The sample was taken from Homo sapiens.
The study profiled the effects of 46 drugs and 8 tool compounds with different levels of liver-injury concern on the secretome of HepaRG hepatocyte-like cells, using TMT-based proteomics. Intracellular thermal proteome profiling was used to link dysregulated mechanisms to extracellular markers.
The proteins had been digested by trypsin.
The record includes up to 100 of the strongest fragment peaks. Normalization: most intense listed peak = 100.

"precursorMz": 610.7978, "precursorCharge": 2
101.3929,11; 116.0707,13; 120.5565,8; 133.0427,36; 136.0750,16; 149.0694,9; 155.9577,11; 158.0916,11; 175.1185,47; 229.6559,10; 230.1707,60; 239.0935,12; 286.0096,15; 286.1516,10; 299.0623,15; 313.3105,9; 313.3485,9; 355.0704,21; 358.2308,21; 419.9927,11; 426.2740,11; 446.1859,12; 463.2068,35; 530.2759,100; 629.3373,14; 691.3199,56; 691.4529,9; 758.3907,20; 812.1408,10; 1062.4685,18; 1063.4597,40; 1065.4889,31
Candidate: [+229.1629]-QGDVEC[+57.0215]QR
Posterior probability: 98%
PTMs: a TMT 6/10/11-plex tag on the N-terminus and carbamidomethylation on C6
Precursor mass error: -0.6 ppm
Share of listed intensity explained: 59%
Backbone bonds with an ion: 5 of 7
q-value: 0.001
Protein match: Complement component C6 (C6, P13671)
Protein positions: 694-701
Residues whose order the peaks leave open: G2-D3, C6-Q7
Peaks accounted for: imm(C(cam)) = 133.04, y1-NH3 = 158.09, y1 = 175.12, tag ion = 230.17, y2-NH3 = 286.15, b1 = 358.23, y3-NH3 = 446.19, y3 = 463.21, b3 = 530.28, b4 = 629.34, y5 = 691.32, b5 = 758.39